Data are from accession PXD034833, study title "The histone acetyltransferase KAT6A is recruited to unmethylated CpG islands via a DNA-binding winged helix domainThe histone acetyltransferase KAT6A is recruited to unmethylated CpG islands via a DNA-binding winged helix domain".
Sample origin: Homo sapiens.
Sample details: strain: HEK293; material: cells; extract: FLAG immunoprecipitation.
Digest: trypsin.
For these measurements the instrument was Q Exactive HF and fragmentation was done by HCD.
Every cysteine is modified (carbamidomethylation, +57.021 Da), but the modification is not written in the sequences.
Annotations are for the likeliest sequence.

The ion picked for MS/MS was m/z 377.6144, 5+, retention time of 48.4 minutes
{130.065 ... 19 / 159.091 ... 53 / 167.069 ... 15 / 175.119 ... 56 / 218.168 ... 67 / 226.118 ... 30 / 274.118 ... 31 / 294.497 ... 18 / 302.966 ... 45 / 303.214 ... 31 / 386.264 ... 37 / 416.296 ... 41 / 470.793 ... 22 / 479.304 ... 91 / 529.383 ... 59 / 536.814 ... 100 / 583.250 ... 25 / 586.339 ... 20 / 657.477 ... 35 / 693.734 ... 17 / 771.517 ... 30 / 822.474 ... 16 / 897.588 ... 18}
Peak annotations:
536.814 → y8(2+)
479.304 → y7(2+)
529.383 → y4
175.119 → y1
159.091 → immonium W
416.296 → y3
386.264 → y6(2+)
657.477 → y5
303.214 → y2
771.517 → y6
470.793 → y7-NH3(2+)
Suggested sequence: LDNKQNVDWNKLIKR, probability 99%
PTMs: none
Elemental formula: C83H138N26O24
Calculated mass: 1883.0377 Da
Precursor error: -1.1 ppm
Explained intensity: 63%
Cleavages seen: 8 of 14
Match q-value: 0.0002
Protein: Histone acetyltransferase KAT6A (KAT6A, Q92794)
Organism: Homo sapiens
Measured neutral mass: 1883.036 Da